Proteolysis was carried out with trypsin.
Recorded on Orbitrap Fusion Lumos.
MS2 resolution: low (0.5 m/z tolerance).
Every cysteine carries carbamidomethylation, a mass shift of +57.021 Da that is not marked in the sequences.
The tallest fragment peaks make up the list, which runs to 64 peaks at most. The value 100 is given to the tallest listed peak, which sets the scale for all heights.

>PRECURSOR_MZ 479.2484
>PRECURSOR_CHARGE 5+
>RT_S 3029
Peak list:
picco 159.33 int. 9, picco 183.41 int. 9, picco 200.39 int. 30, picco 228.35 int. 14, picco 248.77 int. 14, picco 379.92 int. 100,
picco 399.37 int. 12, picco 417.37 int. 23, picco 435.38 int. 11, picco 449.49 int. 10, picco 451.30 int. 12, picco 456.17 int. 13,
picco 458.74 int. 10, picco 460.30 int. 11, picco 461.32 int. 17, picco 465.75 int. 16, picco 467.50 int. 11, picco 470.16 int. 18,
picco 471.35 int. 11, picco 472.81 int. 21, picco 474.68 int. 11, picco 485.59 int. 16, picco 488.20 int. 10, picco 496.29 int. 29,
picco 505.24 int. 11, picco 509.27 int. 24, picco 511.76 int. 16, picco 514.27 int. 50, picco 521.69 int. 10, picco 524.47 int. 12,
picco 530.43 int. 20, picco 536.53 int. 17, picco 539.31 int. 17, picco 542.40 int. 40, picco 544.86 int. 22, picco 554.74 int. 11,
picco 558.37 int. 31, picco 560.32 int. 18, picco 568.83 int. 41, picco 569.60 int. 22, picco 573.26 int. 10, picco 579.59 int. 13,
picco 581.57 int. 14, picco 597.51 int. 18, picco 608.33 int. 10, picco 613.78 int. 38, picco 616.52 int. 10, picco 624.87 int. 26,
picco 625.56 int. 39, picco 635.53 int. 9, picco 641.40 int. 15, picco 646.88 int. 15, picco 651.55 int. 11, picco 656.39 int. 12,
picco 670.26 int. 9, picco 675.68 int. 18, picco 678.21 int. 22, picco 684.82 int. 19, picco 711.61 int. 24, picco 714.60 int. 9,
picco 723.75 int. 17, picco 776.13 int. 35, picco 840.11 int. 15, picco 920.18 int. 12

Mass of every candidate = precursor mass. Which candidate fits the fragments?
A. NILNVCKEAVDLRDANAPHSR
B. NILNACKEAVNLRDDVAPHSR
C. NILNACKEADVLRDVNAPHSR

Answer: A, NILNVCKEAVDLRDANAPHSR.

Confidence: near certain
Peak assignments: 399.37 y3, 496.29 y4, 568.83 y10^2, 379.92 y10^3, 711.61 y13^2, 776.13 y14^2, 840.11 y15^2, 920.18 y16^2, 613.78 y16^3, 200.39 y3^2 or a2